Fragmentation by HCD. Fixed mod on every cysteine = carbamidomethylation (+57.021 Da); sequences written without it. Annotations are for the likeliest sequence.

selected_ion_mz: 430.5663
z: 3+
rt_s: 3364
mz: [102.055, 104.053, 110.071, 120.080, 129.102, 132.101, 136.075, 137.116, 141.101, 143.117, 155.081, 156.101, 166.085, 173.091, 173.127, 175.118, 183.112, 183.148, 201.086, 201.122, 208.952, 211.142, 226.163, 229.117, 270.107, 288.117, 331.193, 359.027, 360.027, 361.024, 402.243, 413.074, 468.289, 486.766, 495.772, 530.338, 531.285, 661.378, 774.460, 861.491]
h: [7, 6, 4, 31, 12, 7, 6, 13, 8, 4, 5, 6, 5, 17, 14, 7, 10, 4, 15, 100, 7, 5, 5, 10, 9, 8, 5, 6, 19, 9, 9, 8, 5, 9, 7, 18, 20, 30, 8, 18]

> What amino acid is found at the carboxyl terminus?
The residue is arginine (R).

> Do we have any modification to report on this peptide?
The answer is no.

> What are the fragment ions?
a2+ 201.12
y5+ 661.38
y9++ 531.29
y4+ 530.34
y7+ 861.49
internal AE-CO 173.09
internal AE 201.09
b2+ 229.12
y3+ 402.24
internal AES-H2O 270.11
y8-H2O++ 486.77
internal AES 288.12
y6+ 774.46
y1+ 175.12
y8++ 495.77
Imm-E 102.06
Imm-M 104.05
y5++ 331.19

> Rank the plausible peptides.
DLAESIMKNLR
Probability correct: 99%

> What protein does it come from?
L-lactate dehydrogenase A chain (LDHA, P00338), residues 258 to 268.